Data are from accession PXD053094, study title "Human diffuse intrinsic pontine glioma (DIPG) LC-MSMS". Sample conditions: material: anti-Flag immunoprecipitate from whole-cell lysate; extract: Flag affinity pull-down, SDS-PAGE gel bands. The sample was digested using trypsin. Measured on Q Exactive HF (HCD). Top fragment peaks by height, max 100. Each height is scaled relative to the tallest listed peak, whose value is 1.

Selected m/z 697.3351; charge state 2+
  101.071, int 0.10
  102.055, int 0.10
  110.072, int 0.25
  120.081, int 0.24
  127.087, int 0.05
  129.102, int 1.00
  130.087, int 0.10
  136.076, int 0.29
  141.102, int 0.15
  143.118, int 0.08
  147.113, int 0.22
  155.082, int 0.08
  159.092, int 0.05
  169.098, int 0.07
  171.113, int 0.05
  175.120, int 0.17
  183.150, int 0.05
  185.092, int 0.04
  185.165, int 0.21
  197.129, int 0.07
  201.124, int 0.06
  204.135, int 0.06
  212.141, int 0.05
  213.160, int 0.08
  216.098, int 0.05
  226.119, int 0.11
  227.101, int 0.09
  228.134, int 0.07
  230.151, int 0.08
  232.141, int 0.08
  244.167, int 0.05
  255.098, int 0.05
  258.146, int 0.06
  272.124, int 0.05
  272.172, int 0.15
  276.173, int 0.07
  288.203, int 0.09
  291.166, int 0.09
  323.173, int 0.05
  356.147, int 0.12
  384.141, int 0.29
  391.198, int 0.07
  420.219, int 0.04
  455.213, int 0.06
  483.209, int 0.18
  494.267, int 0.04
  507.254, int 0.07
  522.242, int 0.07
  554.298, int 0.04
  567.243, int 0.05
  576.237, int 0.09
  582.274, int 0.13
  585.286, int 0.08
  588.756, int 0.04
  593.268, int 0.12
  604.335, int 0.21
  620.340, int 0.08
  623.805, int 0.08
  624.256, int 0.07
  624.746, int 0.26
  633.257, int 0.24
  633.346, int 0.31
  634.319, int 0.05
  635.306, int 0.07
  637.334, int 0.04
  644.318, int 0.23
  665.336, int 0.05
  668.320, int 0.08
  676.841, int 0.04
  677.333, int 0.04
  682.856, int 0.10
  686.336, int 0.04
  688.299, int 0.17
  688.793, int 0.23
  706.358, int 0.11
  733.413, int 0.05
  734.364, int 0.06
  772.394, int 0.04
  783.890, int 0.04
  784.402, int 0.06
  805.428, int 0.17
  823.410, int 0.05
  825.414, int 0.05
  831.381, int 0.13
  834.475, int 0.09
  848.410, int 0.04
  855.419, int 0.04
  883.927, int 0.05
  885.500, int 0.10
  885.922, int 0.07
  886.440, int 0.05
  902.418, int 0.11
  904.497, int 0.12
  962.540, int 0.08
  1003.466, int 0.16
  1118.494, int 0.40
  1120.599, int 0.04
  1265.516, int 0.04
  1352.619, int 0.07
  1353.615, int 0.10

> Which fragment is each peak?
y1 175.12
y4 494.27
y5 668.32
y6 831.38
y7 902.42
y8 1003.47
y9 1118.49
y10^2+ 623.81
b2 276.17
b3 391.20
Imm-F 120.08
Imm-Y 136.08

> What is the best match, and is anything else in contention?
{"FKDTAYC(+71.04)ATFR": 0.99}

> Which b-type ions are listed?
b2 and b3.

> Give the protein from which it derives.
U3 small nucleolar RNA-associated protein 15 homolog (UTP15, Q8TED0), residues 79 to 89.